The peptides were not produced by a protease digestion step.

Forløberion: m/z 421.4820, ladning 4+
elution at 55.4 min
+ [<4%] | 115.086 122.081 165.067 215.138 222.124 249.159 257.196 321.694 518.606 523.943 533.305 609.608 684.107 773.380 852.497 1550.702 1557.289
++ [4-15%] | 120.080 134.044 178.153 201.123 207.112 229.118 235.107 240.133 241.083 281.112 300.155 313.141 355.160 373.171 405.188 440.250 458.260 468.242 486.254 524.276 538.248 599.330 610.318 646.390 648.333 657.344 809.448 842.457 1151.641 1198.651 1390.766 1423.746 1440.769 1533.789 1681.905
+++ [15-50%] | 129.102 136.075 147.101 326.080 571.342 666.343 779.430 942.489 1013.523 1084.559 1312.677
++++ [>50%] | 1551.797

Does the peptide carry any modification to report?
No.

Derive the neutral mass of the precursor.
With 1.00728 as the proton mass, (m/z − 1.00728) × 4 = 1681.899 Da.

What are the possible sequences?
#1 IEKDIAAYIKKEFD | 99%

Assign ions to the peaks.
120.080  F immonium
134.044  y1
136.075  Y immonium
201.123  DI-28 internal
207.112  AY-28 internal
215.138  a2
229.118  DI internal
235.107  AY internal
257.196  KK internal
281.112  y2
300.155  DIA internal
355.160  EKD-18 internal
373.171  EKD internal
458.260  a4
468.242  b4-18
486.254  b4
523.943  y13^3
533.305  KKEF internal
538.248  y4
648.333  y5-18
666.343  y5
779.430  y6
942.489  y7
1013.523  y8
1084.559  y9
1312.677  y11
1423.746  y12-17
1440.769  y12
1551.797  y13-18

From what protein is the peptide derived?
Dynein light chain 2, cytoplasmic (DYNLL2, Q3MHR3), residues 34 to 47.

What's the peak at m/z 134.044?
m/z 134.044 is labelled y1, which refers to the last residue (D), charge 1+.

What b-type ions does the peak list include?
b4.

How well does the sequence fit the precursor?
Calculation gives m/z 421.4804, hence an error of +3.7 ppm.